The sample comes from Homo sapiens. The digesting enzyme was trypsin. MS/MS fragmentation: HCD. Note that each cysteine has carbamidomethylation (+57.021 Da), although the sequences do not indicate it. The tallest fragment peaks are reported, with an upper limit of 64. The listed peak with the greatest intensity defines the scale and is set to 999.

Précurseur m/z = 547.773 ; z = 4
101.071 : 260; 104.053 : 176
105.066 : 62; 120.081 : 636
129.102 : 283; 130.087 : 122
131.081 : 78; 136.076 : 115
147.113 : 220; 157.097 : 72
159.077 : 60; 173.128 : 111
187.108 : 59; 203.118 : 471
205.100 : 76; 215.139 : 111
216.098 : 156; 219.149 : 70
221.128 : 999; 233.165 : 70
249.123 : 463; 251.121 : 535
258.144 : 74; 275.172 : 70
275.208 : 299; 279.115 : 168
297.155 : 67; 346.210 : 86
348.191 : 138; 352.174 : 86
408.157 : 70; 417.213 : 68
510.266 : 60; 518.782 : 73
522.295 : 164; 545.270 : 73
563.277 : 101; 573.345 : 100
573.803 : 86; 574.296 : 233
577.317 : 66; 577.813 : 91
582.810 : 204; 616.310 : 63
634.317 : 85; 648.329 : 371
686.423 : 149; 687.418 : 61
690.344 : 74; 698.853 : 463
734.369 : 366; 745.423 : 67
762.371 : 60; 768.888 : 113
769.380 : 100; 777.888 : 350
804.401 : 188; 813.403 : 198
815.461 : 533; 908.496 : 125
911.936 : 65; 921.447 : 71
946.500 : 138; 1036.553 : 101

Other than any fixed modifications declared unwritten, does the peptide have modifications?
No, none.

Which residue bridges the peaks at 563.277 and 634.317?
A difference of 71.040 is observed; it matches alanine (A), residue mass 71.037.

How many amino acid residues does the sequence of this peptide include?
Its length is 19 residues.

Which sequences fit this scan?
TFVSQASATMQQYAQRDKK [99%]

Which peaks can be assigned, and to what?
y1	147.113
y2	275.208
y6	745.423
y7	908.496
y8	1036.553
y8++	518.782
y9++	582.810
y10++	648.329
y11++	698.853
y12++	734.369
y13++	777.888
y14++	813.403
b2	249.123
b3	348.191
b5	563.277
b6	634.317
y1-H2O	129.102
y1-NH3	130.087
y3-NH3++	187.108
y8-NH3++	510.266
y9-H2O++	573.803
y9-NH3++	574.296
y11-NH3++	690.344
y13-H2O++	768.888
y13-NH3++	769.380
y14-H2O++	804.401
y16-H2O++	911.936
b4-H2O	417.213
b5-H2O	545.270
b6-H2O	616.310
a2	221.128
internal AS-CO	131.081
internal AS	159.077
internal SQ	216.098
imm Q	101.071
imm M	104.053
imm F	120.081
imm Y	136.076
Probably co-isolated: FMELNLAQK/2 at m/z 547.29, with y2 275.172, b2 279.115, y3 346.210, b3 408.157, y6 686.423, y7 815.461, y8 946.500